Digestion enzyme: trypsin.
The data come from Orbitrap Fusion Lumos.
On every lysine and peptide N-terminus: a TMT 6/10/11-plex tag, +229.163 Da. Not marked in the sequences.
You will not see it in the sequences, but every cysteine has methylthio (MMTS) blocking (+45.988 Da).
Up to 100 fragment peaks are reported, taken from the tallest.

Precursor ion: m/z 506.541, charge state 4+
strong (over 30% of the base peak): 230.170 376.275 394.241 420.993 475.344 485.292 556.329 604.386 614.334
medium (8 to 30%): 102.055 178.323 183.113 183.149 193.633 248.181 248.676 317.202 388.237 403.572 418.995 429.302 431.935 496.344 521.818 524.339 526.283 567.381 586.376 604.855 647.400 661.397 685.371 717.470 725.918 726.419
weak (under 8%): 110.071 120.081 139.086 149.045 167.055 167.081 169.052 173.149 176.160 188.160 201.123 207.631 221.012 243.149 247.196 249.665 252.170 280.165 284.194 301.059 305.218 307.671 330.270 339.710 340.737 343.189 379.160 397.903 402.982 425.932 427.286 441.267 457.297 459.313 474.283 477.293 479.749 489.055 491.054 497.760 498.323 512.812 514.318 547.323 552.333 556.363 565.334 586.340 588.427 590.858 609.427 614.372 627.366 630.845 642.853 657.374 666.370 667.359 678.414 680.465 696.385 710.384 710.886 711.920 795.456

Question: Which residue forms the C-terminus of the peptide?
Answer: Lysine, written K.

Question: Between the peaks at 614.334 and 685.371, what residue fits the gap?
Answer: It works out to 71.037, which fits alanine (A) (residue mass 71.037).

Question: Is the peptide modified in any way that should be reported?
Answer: Yes, the peptide is modified: phosphorylation on S7.

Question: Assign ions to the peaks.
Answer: 102.055 immonium E | 230.170 tag ion | 317.202 b1 | 376.275 y1 | 429.302 int AK | 457.297 a3 | 475.344 y2 | 485.292 b3 | 512.812 b6-H2O^2 | 521.818 b6^2 | 556.329 b7-H3PO4^2 | 586.340 a4 | 586.376 y3-H2O | 604.386 y3 | 604.855 b8-H3PO4^2 | 614.334 b4 | 657.374 a5 | 661.397 b9-H3PO4^2 | 667.359 b5-H2O | 685.371 b5 | 710.384 b9^2 | 710.886 b9^2 M+1 | 717.470 y4 | 725.918 b10-H3PO4^2 | 726.419 b10-H3PO4^2 M+1

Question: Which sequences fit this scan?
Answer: SPAEAKS(ph)PIEVK (confidence 0.99)

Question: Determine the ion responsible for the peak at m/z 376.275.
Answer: m/z 376.275: y1, the last residue (K), charge 1+.

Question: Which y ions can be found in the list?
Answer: y1, y2, y3 and y4.

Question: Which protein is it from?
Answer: Neurofilament heavy polypeptide (Nefh, P19246), residues 757 to 768.